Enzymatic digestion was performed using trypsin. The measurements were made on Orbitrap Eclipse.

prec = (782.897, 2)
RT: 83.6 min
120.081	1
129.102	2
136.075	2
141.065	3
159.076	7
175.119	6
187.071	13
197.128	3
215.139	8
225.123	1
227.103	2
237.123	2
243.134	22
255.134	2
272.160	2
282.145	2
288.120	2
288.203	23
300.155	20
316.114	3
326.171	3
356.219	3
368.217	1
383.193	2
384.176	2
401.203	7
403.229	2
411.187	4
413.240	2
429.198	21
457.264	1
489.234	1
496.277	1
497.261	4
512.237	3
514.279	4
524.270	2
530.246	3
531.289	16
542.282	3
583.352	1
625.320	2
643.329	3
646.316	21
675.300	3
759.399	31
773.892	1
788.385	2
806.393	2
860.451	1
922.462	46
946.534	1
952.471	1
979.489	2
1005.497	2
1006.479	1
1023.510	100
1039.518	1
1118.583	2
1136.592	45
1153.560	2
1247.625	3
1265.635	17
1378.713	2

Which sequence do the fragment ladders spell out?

The precursor's neutral mass is 1563.779 Da, given m/z 782.897 and charge 2+.

The y series goes from the C-terminus, and its starting value is water plus a proton (19.018):
y1 175.119: +156.101 = R
y2 288.203: +113.084 = L/I
y3 403.229: +115.026 = D
y4 531.289: +128.060 = Q
y5 646.316: +115.027 = D
y6 759.399: +113.083 = L/I
y7 922.462: +163.063 = Y
y8 1023.510: +101.048 = T
y9 1136.592: +113.082 = L/I
y10 1265.635: +129.043 = E
y11 1378.713: +113.078 = L/I
How far from the last y ion to MH+? 186.07 = a gap consistent with W, or A + D, or E + G

b series, read from the N-terminus, starting from a proton (1.007):
b 187.071: +186.064 = a gap consistent with W, or A + D, or E + G
b 300.155: +113.084 = L/I
b 429.198: +129.043 = E
b 542.282: +113.084 = L/I
b 643.329: +101.047 = T
b 806.393: +163.064 = Y

What the steps support is {186.064}LELTYLDQDLR; they leave the rest open. L is written for L/I.

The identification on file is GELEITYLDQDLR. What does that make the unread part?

GE weighs 186.064, for the gap of 186.064.
Calculated mass 1563.778 Da; observed 1563.779 Da.

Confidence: 99%
Ion assignments: 175.119 y1, 288.203 y2, 403.229 y3, 531.289 y4, 646.316 y5, 759.399 y6, 922.462 y7, 1023.510 y8, 1136.592 y9, 1265.635 y10, 1378.713 y11, 187.071 b2, 300.155 b3, 429.198 b4, 542.282 b5, 643.329 b6, 806.393 b7, 1005.497 y8-H2O, 1006.479 y8-NH3, 1118.583 y9-H2O, 1247.625 y10-H2O, 282.145 b3-H2O, 411.187 b4-H2O, 524.270 b5-H2O, 625.320 b6-H2O, 788.385 b7-H2O, 159.076 a2, 272.160 a3, 401.203 a4, 773.892 prec-H2O++, 197.128 IT-H2O internal, 215.139 IT internal, 225.123 EL-H2O internal, 243.134 EL internal, 356.219 LEI internal, 457.264 LEIT internal, 136.075 imm(Y)